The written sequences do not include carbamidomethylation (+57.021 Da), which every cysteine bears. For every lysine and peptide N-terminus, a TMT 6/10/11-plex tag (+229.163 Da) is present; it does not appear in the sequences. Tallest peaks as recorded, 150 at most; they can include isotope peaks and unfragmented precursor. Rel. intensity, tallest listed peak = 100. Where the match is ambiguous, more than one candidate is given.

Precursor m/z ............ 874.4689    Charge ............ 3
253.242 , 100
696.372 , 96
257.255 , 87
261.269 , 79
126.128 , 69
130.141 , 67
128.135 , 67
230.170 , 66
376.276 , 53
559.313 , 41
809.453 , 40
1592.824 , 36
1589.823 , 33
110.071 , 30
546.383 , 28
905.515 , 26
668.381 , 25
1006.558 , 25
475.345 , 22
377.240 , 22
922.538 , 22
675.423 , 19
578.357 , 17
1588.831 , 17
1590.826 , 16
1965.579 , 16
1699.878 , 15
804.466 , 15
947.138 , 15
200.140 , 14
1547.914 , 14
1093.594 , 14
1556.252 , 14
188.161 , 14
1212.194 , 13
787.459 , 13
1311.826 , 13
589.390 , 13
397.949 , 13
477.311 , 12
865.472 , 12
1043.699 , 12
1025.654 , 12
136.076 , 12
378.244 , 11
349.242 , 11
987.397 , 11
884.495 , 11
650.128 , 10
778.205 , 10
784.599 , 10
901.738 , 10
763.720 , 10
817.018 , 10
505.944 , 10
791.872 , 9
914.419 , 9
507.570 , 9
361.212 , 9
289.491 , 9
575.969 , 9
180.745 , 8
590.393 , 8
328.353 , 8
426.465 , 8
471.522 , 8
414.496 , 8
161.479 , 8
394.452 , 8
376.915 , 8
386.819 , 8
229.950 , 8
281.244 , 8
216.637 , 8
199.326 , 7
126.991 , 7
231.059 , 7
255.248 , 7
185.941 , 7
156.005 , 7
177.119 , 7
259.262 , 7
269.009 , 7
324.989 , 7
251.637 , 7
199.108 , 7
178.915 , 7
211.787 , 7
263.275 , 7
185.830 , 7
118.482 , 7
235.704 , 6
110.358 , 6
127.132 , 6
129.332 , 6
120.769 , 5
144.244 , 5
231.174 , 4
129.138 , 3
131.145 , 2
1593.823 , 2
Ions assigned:
mz,ion
110.071,immonium H
126.128,reporter
127.132,reporter
128.135,reporter
129.138,reporter
130.141,reporter
131.145,reporter
136.076,immonium Y
230.170,whole tag
231.174,whole tag 13C
361.212,b1
376.276,y1
475.345,y2
559.313,b3
696.372,b4
809.453,b5
905.515,y6
922.538,b6
1006.558,y7
1093.594,y8
Proposed peptides:
- MPTHIINLYDTSTAEETVK: very high
PTMs: only the fixed ones
Formula: C110[13C]8H191N25[15N]2O37S
Calculated mass: 2620.3824 Da
Error: +0.9 ppm
Intensity explained: 37%
Neutral mass: 2620.385 Da

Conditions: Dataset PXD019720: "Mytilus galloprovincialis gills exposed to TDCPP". Sample species: Mytilus galloprovincialis. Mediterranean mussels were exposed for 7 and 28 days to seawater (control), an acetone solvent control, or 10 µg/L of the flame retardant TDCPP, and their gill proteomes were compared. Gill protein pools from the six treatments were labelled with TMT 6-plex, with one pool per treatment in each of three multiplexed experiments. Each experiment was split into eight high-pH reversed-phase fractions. Experimental condition: run type: fraction series; material: gills; mixed conditions: control, solvent control (acetone) and TDCPP 10 µg/L at 7 and 28 days; extract: high pH reversed-phase peptide fraction; fraction: fraction 5. Cleaved with trypsin. The experiment used LTQ Orbitrap Elite as its mass spectrometer.